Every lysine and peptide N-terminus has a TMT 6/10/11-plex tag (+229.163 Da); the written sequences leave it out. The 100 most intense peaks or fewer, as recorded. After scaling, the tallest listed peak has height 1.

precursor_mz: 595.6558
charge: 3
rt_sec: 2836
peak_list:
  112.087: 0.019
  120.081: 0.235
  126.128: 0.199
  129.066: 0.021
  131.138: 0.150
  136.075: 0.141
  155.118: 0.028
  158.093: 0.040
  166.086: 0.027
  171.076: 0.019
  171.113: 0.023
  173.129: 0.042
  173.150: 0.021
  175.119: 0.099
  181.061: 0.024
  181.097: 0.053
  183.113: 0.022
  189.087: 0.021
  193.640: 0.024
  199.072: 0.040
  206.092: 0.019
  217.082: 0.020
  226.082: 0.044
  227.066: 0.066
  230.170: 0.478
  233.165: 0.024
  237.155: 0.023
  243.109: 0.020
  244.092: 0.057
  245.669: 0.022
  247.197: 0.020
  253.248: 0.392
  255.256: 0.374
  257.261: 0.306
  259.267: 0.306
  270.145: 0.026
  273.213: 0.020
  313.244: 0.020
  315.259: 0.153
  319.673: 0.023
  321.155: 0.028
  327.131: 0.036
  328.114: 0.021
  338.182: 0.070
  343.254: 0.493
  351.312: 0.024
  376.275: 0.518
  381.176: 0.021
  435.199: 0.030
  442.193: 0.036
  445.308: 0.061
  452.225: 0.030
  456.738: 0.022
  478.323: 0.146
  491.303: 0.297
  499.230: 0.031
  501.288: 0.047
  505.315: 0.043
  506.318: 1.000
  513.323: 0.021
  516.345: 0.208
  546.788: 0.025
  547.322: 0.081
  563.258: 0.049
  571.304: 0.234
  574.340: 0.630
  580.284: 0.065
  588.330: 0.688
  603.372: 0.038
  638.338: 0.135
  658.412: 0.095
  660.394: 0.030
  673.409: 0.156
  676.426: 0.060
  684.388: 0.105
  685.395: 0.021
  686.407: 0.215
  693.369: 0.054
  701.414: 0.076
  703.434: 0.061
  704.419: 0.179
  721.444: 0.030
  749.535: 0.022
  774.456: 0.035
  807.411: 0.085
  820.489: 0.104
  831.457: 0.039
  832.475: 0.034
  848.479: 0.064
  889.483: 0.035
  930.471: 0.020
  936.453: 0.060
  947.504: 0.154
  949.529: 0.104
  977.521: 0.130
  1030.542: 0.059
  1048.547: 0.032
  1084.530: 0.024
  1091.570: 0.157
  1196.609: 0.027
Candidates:
1) LYPTQDTVM[Oxidation]DK: near certain
Bonds covered: 10 of 10
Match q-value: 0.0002
From protein: Peroxidase (KIW84_065152, A0A9D4WDI6)
Residues: 219-229
Observed mass: 1783.946 Da
Stretches of unproven order: none
Fragment ions: 506.318: b2, 574.340: y3-CH4SO, 376.275: y1, 343.254: b1, 230.170: intact tag, 491.303: y2, 686.407: b4-H2O, 126.128: reporter ion, 704.419: b4, 673.409: y4-CH4SO, 947.504: b6, 315.259: a1, 131.138: reporter ion, 478.323: a2, 136.075: imm Y, 638.338: y3, 936.453: y6-NH3, 676.426: a4, 1030.542: b7-H2O, 603.372: b3, 442.193: internal PTQD, 774.456: y5-CH4SO, 889.483: y6-CH4SO, 832.475: b5, 1048.547: b7, 319.673: y3++, 930.471: b6-NH3
Likely co-fragmented peptide: RSDLFENLQNYR (3+, m/z 595.32): 175.119: y1, 338.182: y2, 452.225: y3, 580.284: y4, 588.330: b3, 693.369: y5, 701.414: b4, 807.411: y6, 848.479: b5, 977.521: b6, 1091.570: b7, 1196.609: y9

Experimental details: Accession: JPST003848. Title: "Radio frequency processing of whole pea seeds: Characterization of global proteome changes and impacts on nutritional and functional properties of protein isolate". The sample derives from Lathyrus oleraceus subsp. oleraceus. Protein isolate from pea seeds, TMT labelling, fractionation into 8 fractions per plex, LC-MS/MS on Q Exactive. Sample conditions: material: seed protein isolate. Digestion enzyme: trypsin. Data were collected on Q Exactive.